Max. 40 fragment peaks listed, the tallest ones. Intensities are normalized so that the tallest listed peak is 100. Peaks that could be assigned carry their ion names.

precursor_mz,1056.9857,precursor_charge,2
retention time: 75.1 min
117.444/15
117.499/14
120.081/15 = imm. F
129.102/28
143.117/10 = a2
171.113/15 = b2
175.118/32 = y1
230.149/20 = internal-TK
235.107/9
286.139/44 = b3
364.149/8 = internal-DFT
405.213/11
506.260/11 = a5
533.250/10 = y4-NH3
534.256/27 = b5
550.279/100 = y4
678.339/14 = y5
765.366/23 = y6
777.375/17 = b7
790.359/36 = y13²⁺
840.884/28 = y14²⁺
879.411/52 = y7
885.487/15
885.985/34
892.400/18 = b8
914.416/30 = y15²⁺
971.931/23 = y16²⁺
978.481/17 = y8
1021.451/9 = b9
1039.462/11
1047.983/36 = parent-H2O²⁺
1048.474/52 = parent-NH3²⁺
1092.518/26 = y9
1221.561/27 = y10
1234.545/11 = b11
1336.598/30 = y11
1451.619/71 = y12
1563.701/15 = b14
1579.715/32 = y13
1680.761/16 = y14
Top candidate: GLDFTKDDENVNSQPFMR (99%)
Mods: none | Molecular formula: C90H137N25O32S | Monoisotopic mass: 2111.9582 Da | Cleavages seen: 14 of 17 | Source protein: Ribulose bisphosphate carboxylase large chain (rbcL, P06292) | Position in protein: 196-213 | Measured neutral mass: 2111.957 Da | Order not shown by the fragments: G1-L2, P15-M17

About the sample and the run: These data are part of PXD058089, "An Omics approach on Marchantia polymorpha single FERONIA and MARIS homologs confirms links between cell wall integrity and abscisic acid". Origin (species): Marchantia polymorpha. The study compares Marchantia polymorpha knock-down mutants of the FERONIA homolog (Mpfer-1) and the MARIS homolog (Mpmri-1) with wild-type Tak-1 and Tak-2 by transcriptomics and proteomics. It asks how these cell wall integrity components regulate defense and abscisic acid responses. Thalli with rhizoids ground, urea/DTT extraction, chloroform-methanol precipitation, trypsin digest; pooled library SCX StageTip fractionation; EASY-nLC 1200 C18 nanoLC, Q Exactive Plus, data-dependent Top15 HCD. Digested with trypsin. Tandem mass spectra were obtained on Q Exactive Plus by means of HCD fragmentation.